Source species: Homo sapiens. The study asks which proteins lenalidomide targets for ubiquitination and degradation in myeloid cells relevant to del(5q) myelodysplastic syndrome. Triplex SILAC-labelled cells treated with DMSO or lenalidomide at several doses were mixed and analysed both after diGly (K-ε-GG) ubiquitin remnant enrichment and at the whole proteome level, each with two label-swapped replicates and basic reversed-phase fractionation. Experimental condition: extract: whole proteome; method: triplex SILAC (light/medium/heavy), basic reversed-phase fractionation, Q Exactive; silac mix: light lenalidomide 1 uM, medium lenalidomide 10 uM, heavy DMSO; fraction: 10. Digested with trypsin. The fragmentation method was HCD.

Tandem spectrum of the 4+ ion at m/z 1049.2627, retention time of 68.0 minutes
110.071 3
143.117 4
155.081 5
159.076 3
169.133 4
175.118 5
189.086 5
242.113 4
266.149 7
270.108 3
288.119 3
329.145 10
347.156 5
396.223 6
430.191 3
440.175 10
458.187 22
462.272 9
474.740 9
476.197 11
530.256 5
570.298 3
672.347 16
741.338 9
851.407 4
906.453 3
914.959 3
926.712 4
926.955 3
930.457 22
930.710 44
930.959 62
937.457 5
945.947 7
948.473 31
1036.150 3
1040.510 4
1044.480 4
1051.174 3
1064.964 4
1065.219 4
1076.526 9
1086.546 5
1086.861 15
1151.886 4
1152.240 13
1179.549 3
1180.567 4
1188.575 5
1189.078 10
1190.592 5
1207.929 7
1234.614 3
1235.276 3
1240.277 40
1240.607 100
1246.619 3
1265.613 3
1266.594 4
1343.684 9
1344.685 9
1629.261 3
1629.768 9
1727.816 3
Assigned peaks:
ion	m/z
y33^3+ 13C	1240.61
y33^3+	1240.28
y8	948.47
y8-18	930.46
b5-18	458.19
y12^2+	672.35
b5	476.20
b4-18	329.15
y12 13C	1344.69
y28^2+ 13C	1629.77
y8^2+	474.74
b8	741.34
y9	1076.53
internal PPAPV	462.27
y12	1343.68
internal PPA	266.15
y32^3+	1207.93
internal PGIQ	396.22
b10	937.46
b4	347.16
y1	175.12
y9-17^2+	530.26
b2	189.09
y30^3+	1151.89
y7	851.41
internal SPG	242.11
y28^2+	1629.26
y17^2+	914.96
b12-18	1179.55
internal GTE	288.12
y17-17^2+	906.45
y11	1246.62
internal GTE-18	270.11
Match: STGTEPPAPVPYQNYYDREVTPLTSSPGIQPSC[Carbamidomethyl]GMIKR
Assignment confidence: fairly high
Close rivals: none in contention
Modified residues: carbamidomethylation on C33 | Calculated mass: 4193.0198 Da | Share of listed intensity explained: 61% | Cleavages seen: 13 of 37 | Observed mass: 4193.022 Da | Residues whose order the peaks leave open: S1-T2, G3-T4, P7-A8, P9-V10, P11-T21, P22-S26, G28-I29, S32-K37